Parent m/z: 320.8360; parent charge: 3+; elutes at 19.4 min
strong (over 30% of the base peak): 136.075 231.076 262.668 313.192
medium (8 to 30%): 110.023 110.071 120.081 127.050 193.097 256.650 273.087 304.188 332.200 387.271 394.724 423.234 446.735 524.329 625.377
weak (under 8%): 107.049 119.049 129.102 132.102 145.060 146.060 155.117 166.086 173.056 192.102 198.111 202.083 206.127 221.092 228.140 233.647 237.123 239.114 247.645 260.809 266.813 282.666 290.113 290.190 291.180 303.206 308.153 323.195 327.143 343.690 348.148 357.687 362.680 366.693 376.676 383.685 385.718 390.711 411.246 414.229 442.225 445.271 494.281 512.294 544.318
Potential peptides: {"DGYTHRVL": "99%"}
Mods: none
Chemical formula: C42H65N13O13
Explained intensity: 59%
Bond coverage: 6 of 7
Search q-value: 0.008
Protein's organism: Homo sapiens
Neutral mass: 959.486 Da
Order taken from the database: R6-V7
Peak identities: 132.102: y1+ | 387.271: y3+ | 524.329: y4+ | 262.668: y4++ | 625.377: y5+ | 313.192: y5++ | 394.724: y6++ | 423.234: y7++ | 173.056: b2+ | 304.188: y5-H2O++ | 385.718: y6-H2O++ | 414.229: y7-H2O++ | 145.060: a2+ | 193.097: GY-CO internal | 221.092: GY internal | 239.114: TH internal | 494.281: THRV internal | 110.071: imm H | 136.075: imm Y

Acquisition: Derived from Homo sapiens. The study tests how the acetonitrile concentration used to elute MHC class I ligands from C18 cartridges changes which ligands are recovered, including modified peptides and allele-specific ligands. Immunoprecipitated MHC eluates from one cell line lysate were split and eluted with 5%, 20%, 35%, 50% acetonitrile or a sequential mix. The data also support a new MHC class I ligand prediction algorithm. Conditions of this sample: strain: LP-1; material: cell line MHC class I immunopeptides; extract: 50% acetonitrile C18 elution. Proteolytic digestion was not part of the sample preparation. Which instrument and fragmentation? Q Exactive and HCD.